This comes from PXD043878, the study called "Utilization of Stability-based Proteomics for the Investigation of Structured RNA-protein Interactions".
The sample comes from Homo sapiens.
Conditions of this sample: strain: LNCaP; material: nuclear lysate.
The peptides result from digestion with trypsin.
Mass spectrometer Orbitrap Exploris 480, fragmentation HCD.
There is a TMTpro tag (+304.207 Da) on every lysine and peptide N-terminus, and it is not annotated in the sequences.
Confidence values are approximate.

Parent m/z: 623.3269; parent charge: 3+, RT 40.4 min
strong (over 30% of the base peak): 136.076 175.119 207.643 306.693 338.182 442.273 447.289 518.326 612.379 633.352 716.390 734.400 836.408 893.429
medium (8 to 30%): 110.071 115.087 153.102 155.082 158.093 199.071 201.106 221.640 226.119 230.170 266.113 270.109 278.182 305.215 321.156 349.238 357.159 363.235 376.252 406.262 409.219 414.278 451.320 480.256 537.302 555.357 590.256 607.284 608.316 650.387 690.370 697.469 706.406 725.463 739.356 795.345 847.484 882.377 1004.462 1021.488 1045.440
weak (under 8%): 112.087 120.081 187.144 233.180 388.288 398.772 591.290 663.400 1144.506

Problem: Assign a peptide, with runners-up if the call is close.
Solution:
#1 AAADTLQGPMQAAYR - 99%

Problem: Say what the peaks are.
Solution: b4 = 633.352, y2 = 338.182, imm Y = 136.076, b5 = 734.400, y8 = 893.429, y1 = 175.119, b2 = 447.289, b3 = 518.326, y7 = 836.408, b5-H2O = 716.390, b1 = 376.252, y2-NH3 = 321.156, whole tag = 305.215, y9 = 1021.488, y4 = 480.256, y5 = 608.316, int. GP = 155.082, y6 = 739.356, y9-NH3 = 1004.462, y1-NH3 = 158.093, b6 = 847.484, int. PMQ = 357.159, y3 = 409.219, a5 = 706.406, imm R-NH3 = 112.087, y5-NH3 = 591.290